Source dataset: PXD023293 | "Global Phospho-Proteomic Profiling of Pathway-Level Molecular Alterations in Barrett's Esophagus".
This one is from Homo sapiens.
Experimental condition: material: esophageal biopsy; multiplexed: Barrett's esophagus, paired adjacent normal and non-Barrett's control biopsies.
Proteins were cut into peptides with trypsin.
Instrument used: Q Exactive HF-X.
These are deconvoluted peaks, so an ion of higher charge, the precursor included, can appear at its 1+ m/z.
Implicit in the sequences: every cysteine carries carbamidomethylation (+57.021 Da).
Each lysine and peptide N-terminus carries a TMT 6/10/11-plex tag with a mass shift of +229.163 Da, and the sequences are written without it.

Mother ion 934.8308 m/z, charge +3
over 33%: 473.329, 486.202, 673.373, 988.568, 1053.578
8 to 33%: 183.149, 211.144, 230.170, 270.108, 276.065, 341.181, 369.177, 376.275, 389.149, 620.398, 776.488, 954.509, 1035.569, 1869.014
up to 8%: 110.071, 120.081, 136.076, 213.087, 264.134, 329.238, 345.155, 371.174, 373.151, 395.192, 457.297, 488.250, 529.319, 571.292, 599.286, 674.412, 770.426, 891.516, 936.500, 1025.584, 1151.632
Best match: VQTDPPSVPICDLYPN[+0.9840]GVFPK
Estimated probability: 0.99
Modified residues: deamidation on N16
Theoretical neutral mass: 2801.4715 Da
Explained intensity: 89%
Bond coverage: 13 of 20
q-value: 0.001
Protein: Methionine aminopeptidase 2 (METAP2, P50579)
Location: 111-131
Species: Homo sapiens
Measured neutral mass: 2801.471 Da
Order not shown by the fragments: T3-D4, P6-S7, P9-L13, G17-V18
Explained peaks: [(120.081, "immonium F"), (136.076, "immonium Y"), (183.149, "internal-PI-CO"), (211.144, "internal-PI"), (213.087, "internal-DP"), (230.170, "cleaved tag"), (270.108, "internal-PN[+0.9840]G"), (276.065, "internal-CD"), (329.238, "b1"), (369.177, "internal-PN[+0.9840]GV"), (371.174, "internal-PIC"), (376.275, "y1"), (389.149, "internal-ICD"), (457.297, "b2"), (473.329, "y2"), (486.202, "internal-PICD"), (599.286, "internal-PICDL"), (620.398, "y3"), (673.373, "b4"), (770.426, "b5"), (776.488, "y5"), (891.516, "y6"), (936.500, "b7-H2O"), (954.509, "b7"), (988.568, "y7"), (1025.584, "a8"), (1035.569, "b8-H2O"), (1053.578, "b8"), (1151.632, "y8")]